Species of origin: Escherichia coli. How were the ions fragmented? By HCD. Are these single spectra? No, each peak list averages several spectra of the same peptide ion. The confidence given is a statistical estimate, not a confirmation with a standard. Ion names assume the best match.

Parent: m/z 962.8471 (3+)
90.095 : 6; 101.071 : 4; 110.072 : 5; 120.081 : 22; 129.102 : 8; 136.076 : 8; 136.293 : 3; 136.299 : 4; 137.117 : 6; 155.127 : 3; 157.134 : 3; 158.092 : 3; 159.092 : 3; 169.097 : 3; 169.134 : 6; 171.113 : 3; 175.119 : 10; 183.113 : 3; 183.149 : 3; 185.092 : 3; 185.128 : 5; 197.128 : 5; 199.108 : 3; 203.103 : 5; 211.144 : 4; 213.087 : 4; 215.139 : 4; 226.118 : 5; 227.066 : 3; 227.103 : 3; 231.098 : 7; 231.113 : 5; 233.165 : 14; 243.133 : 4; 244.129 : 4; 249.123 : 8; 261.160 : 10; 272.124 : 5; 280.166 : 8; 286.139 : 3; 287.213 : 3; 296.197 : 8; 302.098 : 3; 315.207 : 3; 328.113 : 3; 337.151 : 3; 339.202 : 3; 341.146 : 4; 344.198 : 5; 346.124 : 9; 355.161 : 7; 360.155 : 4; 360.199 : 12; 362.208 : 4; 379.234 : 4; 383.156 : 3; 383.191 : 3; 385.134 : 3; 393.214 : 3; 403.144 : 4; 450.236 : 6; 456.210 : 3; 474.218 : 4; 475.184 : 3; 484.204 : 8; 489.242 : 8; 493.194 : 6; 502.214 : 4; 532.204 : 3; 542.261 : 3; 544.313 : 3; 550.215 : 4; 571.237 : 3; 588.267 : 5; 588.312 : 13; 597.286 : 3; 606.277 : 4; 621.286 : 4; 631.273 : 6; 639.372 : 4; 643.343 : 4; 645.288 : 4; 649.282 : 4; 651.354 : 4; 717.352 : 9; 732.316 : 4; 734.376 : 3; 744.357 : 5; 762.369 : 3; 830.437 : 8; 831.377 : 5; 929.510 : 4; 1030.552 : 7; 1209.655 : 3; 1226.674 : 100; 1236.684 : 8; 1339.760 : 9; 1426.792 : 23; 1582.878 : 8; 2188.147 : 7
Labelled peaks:
120.08 imm. F
158.09 y1-NH3
169.13 int(PV-CO)
175.12 y1
197.13 int(PV)
203.10 int(TE-CO)
211.14 b2-NH3
213.09 int(TE-H2O)
215.14 int(IE-CO)
226.12 int(GVS-H2O)
231.10 int(TE)
231.11 int(FT-H2O)
233.17 int(IF-CO)
243.13 int(IE)
244.13 int(GVS)
249.12 int(FT)
261.16 int(IF)
272.12 int(DGV)
302.10 int(EDG)
328.11 int(TED-H2O)
344.20 int(IFT-H2O)
346.12 int(TED)
360.20 y3
362.21 int(IFT)
403.14 int(TEDG)
489.24 y4
493.19 int(FTED)
588.31 y5
639.37 int(PVTVIE)
717.35 y6
830.44 y7
929.51 y8
1030.55 y9
1209.66 y11-NH3
1226.67 y11
1339.76 y12
1426.79 y13
1582.88 y15
2188.15 y20
Peptide candidates:
* KVGM[Oxidation]TR[Label:13C(6)15N(4)]IFTEDGVSIPVTVIEVEANR 0.99
Elemental formula: C119[13C]6H210N30[15N]4O41S | Theoretical neutral mass: 2885.5196 Da | Bond coverage: 13 of 25 | From protein: Large ribosomal subunit protein uL3 (rplC, P60438) | Location: 8-33 | Species: Escherichia coli